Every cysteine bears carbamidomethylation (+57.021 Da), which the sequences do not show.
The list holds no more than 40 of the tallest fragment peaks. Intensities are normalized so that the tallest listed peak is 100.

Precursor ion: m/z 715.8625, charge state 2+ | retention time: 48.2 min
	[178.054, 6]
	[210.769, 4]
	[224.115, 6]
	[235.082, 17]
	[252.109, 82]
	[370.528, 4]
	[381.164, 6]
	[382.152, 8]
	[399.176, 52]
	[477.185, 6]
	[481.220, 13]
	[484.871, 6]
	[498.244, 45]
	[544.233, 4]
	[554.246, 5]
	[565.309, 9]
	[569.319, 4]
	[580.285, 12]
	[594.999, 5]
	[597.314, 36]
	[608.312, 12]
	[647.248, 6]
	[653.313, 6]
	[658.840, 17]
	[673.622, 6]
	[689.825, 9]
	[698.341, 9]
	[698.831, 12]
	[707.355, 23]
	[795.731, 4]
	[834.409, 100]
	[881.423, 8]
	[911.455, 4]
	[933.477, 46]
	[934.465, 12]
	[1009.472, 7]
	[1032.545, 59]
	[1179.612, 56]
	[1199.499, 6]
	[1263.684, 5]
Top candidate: NHFVVPGDYNLR 0.99
Backbone bonds with an ion: 6 of 11
Protein: Probable pyruvate decarboxylase Pdc101 (pdc101, Q92345)
Location: 26-37
Organism: Schizosaccharomyces pombe
Observed mass: 1429.710 Da
Peak annotations:
a2	224.115
b2-NH3	235.082
b2	252.109
b3-H2O	381.164
b3-NH3	382.152
b3	399.176
b4-NH3	481.220
b4	498.244
y4	565.309
a5	569.319
b5-NH3	580.285
b5	597.314
y11^2	658.840
parent-NH3^2	707.355
y7	834.409
y8	933.477
y9	1032.545
y10	1179.612

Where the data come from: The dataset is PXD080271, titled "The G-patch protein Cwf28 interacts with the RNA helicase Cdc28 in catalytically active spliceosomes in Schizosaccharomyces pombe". Sample from Schizosaccharomyces pombe. The study asks which proteins associate with the essential fission yeast G-patch protein Cwf28, to place it within the spliceosome. Native Cwf28-containing complexes were isolated by tandem affinity purification from a TAP-tagged strain and identified by LC-MS/MS. Two biological replicates were each measured in technical duplicate, with no control pulldown. Sample conditions: strain: h- cwf28-TAP::KanMX4; genotype: Cwf28 C-terminally TAP-tagged; material: tandem affinity purification eluate from cells; treatment: bait: Cwf28-TAP; medium: YE + 5S, 32 °C; extract: tandem affinity purification, tryptic digest. Proteins were cut into peptides with trypsin. Fragmentation: HCD; instrument: LTQ Orbitrap Elite.